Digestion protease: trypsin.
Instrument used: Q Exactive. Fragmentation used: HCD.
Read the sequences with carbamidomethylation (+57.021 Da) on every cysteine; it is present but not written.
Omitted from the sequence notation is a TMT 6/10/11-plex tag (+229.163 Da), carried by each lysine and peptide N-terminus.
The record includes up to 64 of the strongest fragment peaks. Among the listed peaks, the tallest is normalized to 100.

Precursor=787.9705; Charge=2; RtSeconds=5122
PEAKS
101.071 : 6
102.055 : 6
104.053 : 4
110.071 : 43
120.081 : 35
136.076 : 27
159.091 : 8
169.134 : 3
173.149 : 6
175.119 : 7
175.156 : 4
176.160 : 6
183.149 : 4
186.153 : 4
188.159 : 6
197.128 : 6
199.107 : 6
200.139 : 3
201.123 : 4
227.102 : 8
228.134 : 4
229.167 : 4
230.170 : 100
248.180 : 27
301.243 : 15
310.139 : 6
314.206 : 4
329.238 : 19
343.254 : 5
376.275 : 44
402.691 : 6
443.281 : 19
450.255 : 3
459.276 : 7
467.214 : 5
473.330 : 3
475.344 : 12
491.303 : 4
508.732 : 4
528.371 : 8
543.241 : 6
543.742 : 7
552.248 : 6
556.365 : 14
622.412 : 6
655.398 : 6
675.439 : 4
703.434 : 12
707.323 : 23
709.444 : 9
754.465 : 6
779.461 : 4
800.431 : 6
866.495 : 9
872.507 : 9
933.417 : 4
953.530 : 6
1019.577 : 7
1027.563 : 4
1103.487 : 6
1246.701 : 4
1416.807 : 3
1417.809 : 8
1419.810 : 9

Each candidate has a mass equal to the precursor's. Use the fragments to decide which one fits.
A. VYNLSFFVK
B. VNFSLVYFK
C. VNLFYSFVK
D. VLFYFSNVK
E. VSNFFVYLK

C, i.e. VNLFYSFVK.

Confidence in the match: 99%
Peak identities: 120.081 is imm(F); 136.076 is imm(Y); 230.170 is cleaved tag; 301.243 is a1; 329.238 is b1; 376.275 is y1; 443.281 is b2; 475.344 is y2; 528.371 is a3; 556.365 is b3; 622.412 is y3; 675.439 is a4; 703.434 is b4; 709.444 is y4; 779.461 is prec-NH3^2+; 866.495 is b5; 872.507 is y5; 953.530 is b6; 1019.577 is y6; 1246.701 is y8